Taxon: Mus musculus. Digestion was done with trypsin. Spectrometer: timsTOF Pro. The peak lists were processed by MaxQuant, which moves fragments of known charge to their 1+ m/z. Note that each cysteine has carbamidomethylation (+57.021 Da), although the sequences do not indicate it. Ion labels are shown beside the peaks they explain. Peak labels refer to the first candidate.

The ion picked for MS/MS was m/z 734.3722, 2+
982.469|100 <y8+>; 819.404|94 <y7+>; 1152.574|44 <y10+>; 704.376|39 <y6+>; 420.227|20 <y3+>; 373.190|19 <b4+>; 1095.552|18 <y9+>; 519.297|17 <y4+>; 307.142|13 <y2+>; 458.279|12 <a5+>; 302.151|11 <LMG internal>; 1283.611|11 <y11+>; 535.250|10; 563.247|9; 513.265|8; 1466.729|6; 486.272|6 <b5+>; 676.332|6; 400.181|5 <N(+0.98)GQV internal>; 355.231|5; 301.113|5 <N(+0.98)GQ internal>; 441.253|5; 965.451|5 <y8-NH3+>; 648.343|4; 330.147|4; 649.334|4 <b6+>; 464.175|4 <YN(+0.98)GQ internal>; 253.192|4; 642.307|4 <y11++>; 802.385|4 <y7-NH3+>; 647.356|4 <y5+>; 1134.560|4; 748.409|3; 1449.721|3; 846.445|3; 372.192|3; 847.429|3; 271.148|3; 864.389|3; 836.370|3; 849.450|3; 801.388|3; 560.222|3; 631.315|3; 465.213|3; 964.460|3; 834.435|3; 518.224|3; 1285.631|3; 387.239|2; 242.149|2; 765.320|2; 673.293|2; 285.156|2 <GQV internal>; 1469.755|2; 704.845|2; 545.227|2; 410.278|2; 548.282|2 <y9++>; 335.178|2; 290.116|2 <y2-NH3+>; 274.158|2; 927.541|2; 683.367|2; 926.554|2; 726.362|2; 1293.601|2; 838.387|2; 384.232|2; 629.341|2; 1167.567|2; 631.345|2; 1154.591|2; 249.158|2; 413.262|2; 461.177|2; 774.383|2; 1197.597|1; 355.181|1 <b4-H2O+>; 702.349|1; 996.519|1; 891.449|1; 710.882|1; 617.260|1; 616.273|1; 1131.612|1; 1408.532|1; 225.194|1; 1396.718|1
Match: ALMGLYN(+0.98)GQVLCK - very high, 99%
Molecular formula: C64H106N16O19S2
Calculated mass: 1466.7262 Da
Cleavages seen: 10 of 12
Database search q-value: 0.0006
Source protein: Trifunctional enzyme subunit alpha, mitochondrial (Hadha, Q8BMS1)
Measured neutral mass: 1466.730 Da
Order not fixed by the main ion series: A1-L2, C12-K13